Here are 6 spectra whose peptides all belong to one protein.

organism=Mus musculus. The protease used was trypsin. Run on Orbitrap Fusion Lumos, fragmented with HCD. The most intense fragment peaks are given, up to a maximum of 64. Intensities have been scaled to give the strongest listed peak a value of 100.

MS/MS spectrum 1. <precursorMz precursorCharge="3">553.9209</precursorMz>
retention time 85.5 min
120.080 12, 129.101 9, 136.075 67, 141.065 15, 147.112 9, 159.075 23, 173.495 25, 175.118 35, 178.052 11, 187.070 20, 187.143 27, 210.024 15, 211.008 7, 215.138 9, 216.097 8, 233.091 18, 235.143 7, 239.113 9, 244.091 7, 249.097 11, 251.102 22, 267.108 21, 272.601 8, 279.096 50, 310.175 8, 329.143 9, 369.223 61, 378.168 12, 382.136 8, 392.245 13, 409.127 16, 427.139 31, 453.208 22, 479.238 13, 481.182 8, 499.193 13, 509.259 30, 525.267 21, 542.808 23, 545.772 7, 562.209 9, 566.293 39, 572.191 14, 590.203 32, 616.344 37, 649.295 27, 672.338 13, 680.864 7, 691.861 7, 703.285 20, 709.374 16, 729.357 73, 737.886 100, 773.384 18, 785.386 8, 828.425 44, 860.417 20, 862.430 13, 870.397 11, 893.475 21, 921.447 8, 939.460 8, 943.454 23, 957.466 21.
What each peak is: y1 147.112, y2 310.175, y4 525.267, y5 672.338, y6 773.384, y7 860.417, y8 957.466, y8(2+) 479.238, b2 267.108, b3 427.139, b4 590.203, b5 703.285, y1-H2O 129.101, y8-H2O 939.460, b2-H2O 249.097, b3-H2O 409.127, b4-H2O 572.191, a2 239.113, a4 562.209, immonium F 120.080, immonium Y 136.075
Putative IDs:
  EHC[Carbamidomethyl]YIPSTFSQYK (99%)

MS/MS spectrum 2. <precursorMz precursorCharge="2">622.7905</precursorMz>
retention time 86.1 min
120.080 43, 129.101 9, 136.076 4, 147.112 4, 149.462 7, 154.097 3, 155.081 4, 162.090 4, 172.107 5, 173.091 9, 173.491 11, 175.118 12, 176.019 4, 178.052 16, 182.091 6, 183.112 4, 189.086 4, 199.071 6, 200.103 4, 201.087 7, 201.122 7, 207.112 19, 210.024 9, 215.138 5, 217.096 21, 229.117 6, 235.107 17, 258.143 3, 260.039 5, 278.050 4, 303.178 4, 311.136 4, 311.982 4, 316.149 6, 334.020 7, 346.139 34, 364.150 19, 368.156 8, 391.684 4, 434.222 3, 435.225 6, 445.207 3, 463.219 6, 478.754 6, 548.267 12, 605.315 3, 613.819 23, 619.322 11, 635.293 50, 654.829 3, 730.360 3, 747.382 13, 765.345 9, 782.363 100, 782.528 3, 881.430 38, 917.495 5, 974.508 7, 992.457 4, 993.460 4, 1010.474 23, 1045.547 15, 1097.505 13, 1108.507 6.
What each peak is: y1 175.118, y2 303.178, y3 434.222, y5 635.293, y6 782.363, y6(2+) 391.684, y7 881.430, y8 1010.474, y9 1097.505, b2 235.107, b3 364.150, b4 463.219, y8-H2O 992.457, b2-H2O 217.096, b3-H2O 346.139, b4-H2O 445.207, a2 207.112, a4 435.225, int(EV-CO) 201.122, int(EV) 229.117, int(SEV) 316.149, immonium F 120.080, y8-H2O 13C 993.460
Putative IDs:
  FSEVFSNMQR (99%)
Probable co-eluting peptide: QAAGGLQAELMR (2+, m/z 622.82): b2 200.103, y5 619.322, y6 747.382, y9 974.508, y10 1045.547

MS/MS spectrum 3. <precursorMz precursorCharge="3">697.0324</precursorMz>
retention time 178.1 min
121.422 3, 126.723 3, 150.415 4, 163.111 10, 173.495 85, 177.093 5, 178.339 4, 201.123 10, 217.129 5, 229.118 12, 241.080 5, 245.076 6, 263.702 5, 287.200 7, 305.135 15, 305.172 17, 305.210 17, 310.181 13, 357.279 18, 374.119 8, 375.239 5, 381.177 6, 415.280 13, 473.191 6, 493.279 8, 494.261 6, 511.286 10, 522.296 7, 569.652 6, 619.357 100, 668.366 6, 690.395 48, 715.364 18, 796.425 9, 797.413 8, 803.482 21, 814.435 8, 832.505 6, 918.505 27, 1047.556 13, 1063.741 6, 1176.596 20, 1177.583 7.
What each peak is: y3 375.239, y5 619.357, y5(2+) 310.181, y6 690.395, y7 803.482, y8 918.505, y9 1047.556, y10 1176.596, b7 715.364, b8 814.435, b5-H2O 511.286, b8-H2O 796.425, b8-NH3 797.413, int(VT) 201.123, int(EV) 229.118, int(ED) 245.076, int(EED) 374.119, int(VEED) 473.191
Putative IDs:
  QSVTIGEVVEEDLAPFSLR (99%)

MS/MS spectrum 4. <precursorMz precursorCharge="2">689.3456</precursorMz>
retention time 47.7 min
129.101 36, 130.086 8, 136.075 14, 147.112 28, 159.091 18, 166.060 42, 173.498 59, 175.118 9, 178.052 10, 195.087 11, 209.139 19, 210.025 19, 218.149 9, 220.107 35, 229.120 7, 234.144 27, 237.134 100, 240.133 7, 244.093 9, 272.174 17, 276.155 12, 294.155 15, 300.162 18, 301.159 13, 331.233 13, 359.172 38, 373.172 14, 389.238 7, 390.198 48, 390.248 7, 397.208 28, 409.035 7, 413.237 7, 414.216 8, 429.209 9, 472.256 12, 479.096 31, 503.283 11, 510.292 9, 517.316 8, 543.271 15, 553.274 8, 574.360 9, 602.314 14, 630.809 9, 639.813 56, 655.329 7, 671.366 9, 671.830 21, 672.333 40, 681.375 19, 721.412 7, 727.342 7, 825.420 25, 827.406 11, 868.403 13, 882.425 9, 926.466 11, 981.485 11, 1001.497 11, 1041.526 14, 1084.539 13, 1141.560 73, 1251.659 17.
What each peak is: y1 147.112, y2 234.144, y3 397.208, y4 510.292, y7 825.420, y8 926.466, y10 1084.539, y11 1141.560, y12(2+) 639.813, b2 237.134, b3 294.155, b6 553.274, b9 868.403, b10 981.485, y1-H2O 129.101, y1-NH3 130.086, y12-H2O(2+) 630.809, a2 209.139, immonium Y 136.075
Putative IDs:
  VHGGTTPSMIYSK (99%)

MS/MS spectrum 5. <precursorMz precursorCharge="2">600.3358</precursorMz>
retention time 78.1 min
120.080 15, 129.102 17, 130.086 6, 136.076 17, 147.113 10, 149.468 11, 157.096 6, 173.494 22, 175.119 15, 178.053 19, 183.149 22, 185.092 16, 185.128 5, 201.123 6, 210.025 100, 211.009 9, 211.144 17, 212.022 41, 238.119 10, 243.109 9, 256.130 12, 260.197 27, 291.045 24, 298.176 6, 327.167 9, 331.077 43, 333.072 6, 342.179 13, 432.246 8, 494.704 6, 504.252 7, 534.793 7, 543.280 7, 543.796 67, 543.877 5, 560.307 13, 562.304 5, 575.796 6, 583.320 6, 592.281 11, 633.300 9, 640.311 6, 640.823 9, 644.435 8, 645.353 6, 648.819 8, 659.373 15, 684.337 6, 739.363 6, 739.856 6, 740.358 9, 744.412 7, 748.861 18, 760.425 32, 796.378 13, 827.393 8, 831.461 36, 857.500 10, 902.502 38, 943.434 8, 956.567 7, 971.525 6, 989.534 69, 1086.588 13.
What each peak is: y1 147.113, y2 260.197, y4 432.246, y5 560.307, y6 659.373, y7 760.425, y8 831.461, y9 902.502, y10 989.534, y11 1086.588, y11(2+) 543.796, b2 211.144, b3 298.176, y1-H2O 129.102, y1-NH3 130.086, y5-NH3 543.280, y10-H2O 971.525, y11-H2O(2+) 534.793, a2 183.149, int(PSA-H2O) 238.119, int(PSA) 256.130, int(PSAA) 327.167
Putative IDs:
  LPSAATVQGDLK (99%)

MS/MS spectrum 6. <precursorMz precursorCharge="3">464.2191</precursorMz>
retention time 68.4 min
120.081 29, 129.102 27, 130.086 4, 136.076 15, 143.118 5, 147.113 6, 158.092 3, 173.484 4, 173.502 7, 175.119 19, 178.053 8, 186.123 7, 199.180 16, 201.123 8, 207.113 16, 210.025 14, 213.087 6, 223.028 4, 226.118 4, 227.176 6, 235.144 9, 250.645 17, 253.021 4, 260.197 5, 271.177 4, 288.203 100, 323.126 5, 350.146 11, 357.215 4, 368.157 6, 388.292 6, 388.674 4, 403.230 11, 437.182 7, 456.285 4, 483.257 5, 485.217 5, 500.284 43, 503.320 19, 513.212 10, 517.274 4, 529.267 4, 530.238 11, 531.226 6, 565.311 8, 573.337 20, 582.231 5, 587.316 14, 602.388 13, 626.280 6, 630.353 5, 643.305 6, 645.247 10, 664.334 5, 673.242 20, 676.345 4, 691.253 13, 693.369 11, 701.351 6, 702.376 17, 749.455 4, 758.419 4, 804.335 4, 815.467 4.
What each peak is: y1 175.119, y2 288.203, y3 403.230, y4 500.284, y4(2+) 250.645, y5 587.316, b3 368.157, b5 691.253, b6 804.335, y1-NH3 158.092, y2-NH3 271.177, y4-NH3 483.257, b2-H2O 213.087, b3-H2O 350.146, b4-H2O 513.212, b5-H2O 673.242, b7-H2O(2+) 437.182, int(LS) 201.123, immonium Y 136.076
Putative IDs:
  ETHYC[Carbamidomethyl]LSPDIR (99%)
Probable co-eluting peptide: GKEVDNFVDKLK (3+, m/z 464.59): y1 147.113, b2 186.123, y2 260.197, y3 388.292, y4 503.320, y5 602.388, b6 643.305, y6 749.455

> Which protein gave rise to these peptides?
E3 ubiquitin-protein ligase RNF213 (Rnf213, E9Q555).